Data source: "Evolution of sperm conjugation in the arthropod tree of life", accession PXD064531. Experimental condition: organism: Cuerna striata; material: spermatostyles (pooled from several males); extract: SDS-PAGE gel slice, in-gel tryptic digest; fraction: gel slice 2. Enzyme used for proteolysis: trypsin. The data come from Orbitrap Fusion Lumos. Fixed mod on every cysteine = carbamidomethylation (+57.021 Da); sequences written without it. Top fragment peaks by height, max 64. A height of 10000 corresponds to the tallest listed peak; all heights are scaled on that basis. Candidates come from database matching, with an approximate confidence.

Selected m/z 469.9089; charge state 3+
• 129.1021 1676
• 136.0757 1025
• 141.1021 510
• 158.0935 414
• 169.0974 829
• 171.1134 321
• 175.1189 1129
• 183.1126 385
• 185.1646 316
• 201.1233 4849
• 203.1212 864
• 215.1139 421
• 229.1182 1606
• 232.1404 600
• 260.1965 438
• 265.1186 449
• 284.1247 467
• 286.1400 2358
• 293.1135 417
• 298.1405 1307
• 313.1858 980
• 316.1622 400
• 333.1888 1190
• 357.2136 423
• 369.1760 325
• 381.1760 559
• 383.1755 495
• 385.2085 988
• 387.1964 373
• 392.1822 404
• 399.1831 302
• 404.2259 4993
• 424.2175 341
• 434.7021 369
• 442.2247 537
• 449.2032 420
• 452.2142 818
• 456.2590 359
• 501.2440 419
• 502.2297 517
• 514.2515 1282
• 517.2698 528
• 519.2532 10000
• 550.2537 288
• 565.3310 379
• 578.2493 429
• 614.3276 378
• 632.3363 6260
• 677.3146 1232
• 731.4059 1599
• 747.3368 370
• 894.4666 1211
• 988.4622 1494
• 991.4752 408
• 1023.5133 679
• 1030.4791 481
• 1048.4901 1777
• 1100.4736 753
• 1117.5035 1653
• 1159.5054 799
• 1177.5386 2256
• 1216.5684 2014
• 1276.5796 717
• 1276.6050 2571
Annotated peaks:
m/z 175.1189: y1
m/z 232.1404: y2
m/z 333.1888: y3
m/z 404.2259: y4
m/z 519.2532: y5
m/z 632.3363: y6
m/z 731.4059: y7
m/z 894.4666: y8
m/z 1023.5133: y9
m/z 229.1182: b2
m/z 286.1400: b3
m/z 385.2085: b4
m/z 514.2515: b5
m/z 677.3146: b6
m/z 158.0935: y1-NH3
m/z 215.1139: y2-NH3
m/z 316.1622: y3-NH3
m/z 387.1964: y4-NH3
m/z 501.2440: y5-H2O
m/z 502.2297: y5-NH3
m/z 614.3276: y6-H2O
m/z 201.1233: a2
m/z 357.2136: a4
m/z 171.1134: internal LG
m/z 265.1186: internal EY-CO
m/z 293.1135: internal EY
m/z 392.1822: internal VEY
m/z 449.2032: internal GVEY
m/z 136.0757: immonium Y
Interpretation: DLGVEYVIDATGR - high
Formula: C61H98N16O22
Precursor error: +0.5 ppm
Residues the ladder does not order: D1-L2